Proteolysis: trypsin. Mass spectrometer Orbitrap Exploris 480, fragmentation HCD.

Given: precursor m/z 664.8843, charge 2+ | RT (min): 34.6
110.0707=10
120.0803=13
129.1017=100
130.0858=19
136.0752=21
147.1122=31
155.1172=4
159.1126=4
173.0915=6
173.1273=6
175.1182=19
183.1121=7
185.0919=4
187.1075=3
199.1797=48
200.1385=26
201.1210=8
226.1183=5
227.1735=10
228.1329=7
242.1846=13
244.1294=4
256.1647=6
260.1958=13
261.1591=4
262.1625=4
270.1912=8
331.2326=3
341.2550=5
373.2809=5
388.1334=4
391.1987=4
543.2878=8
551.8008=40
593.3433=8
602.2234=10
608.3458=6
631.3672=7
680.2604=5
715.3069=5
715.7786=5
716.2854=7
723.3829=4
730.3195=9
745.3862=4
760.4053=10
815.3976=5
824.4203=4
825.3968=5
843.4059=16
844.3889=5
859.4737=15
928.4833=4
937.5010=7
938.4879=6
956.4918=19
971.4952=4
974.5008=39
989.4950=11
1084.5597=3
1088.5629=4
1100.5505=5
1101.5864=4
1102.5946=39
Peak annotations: y1-H2O = 129.1017 | y1-NH3 = 130.0858 | y1 = 147.1122 | a2 = 199.1797 | b2 = 227.1735 | y2-H2O = 242.1846 | int(KD) = 244.1294 | y2 = 260.1958 | y3 = 373.2809 | int(EEE) = 388.1334 | y9-NH3^2 = 543.2878 | y9^2 = 551.8008 | y10^2 = 608.3458 | y5 = 631.3672 | y6 = 760.4053 | y7 = 859.4737 | b8-H2O = 938.4879 | b8 = 956.4918 | y8 = 974.5008 | y9 = 1102.5946
Best hit: IIKDVEEEILK 99%
Modified residues: none; Precursor mass error: -4.4 ppm; Bond coverage: 9 of 10; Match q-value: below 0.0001; Neutral mass: 1327.754 Da; Residues whose order the peaks leave open: none